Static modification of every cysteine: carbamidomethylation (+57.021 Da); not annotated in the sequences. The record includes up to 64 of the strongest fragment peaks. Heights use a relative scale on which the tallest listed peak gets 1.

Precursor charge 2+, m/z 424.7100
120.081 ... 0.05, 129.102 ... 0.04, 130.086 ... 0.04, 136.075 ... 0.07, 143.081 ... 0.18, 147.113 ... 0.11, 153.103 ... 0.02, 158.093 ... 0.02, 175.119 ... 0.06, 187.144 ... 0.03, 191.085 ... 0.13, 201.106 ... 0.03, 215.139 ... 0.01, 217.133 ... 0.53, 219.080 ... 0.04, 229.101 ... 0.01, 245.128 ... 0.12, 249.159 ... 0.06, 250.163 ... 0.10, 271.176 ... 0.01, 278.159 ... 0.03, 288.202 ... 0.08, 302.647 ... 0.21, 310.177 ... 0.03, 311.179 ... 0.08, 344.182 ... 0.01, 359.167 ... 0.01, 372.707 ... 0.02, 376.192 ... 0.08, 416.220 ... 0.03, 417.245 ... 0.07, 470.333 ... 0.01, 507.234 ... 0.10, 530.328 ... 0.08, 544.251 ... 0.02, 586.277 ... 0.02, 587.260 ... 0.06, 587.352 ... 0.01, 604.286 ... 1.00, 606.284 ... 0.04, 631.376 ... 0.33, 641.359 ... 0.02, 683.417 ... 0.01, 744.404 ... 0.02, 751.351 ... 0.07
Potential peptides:
- PFPMSNR (good)
Modifications: none
Formula: C37H57N11O10S
Theoretical neutral mass: 847.4011 Da
Matched intensity: 62%
Cleavages seen: 5 of 6
From protein: Phosphatidylcholine transfer protein (PCTP, Q9UKL6)
Order taken from the database: S5-N6
What each peak is: 175.119 y1 | 376.192 y3 | 507.234 y4 | 604.286 y5 | 302.647 y5++ | 751.351 y6 | 245.128 b2 | 158.093 y1-NH3 | 359.167 y3-NH3 | 586.277 y5-H2O | 587.260 y5-NH3 | 217.133 a2 | 191.085 internal MS-CO | 201.106 internal PM-CO | 219.080 internal MS | 229.101 internal PM | 120.081 imm(F)

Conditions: Organism(s): Homo sapiens. The method of fragmentation was HCD.